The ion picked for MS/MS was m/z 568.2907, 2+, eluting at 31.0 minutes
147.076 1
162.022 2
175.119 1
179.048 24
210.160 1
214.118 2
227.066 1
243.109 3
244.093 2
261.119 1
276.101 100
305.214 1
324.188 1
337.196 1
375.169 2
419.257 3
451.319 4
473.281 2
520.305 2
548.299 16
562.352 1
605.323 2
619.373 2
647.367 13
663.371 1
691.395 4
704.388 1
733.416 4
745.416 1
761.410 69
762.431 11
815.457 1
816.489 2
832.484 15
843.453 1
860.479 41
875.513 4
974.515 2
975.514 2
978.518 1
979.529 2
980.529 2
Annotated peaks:
y1 +C[+57.0215]	179.05
y2 +P	276.10
y3 +V	375.17
b1 +[+304.2071]-N	419.26
b2 +E	548.30
b3 +V	647.37
b4 +N	761.41
b5 +V	860.48
b5-NH3	843.45
a2	520.31
a3	619.37
a4	733.42
a5	832.48
int VN	214.12
cleaved tag	305.21
Candidate peptides:
#1 [+304.2071]-NEVNVPC[+57.0215] (prob. 0.99)
Modified residues: a TMTpro tag on the N-terminus and carbamidomethylation on C7
Formula: C41[13C]7H79N11[15N]2O16S
Calculated monoisotopic mass: 1134.5664 Da
Cleavages seen: 6 of 6
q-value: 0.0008
Termini: one end was not made by the enzyme

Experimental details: In terms of species, the sample is from Mus musculus. Sample conditions: extract: streptavidin-enriched biotinylated proteins; fraction: fraction 1. The protein sample was treated with trypsin for digestion. Fragmentation technique: HCD.